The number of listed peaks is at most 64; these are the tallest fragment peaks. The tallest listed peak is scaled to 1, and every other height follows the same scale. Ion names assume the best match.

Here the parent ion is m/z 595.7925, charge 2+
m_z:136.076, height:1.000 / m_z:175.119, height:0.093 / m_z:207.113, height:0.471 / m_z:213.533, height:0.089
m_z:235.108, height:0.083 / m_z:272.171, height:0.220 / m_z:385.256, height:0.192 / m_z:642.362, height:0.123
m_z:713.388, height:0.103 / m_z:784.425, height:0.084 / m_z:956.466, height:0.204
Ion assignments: 175.119 y1, 272.171 y2, 385.256 y3, 642.362 y6, 713.388 y7, 784.425 y8, 956.466 y10, 235.108 b2, 207.113 a2, 136.076 Imm-Y
Possible peptides:
#1 AYGDAAAADIPR, almost certain, 99%
PTMs: none; Intensity explained: 97%; Bond coverage: 7 of 11; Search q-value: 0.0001; Order taken from the database: A1-Y2, G3-D4, A7-D9

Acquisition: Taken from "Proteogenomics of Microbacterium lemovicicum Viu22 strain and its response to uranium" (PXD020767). Sample organism: Microbacterium sp. LEw-1055. The sample: strain: Viu22. Cleaved with trypsin. Data acquired on Q Exactive HF.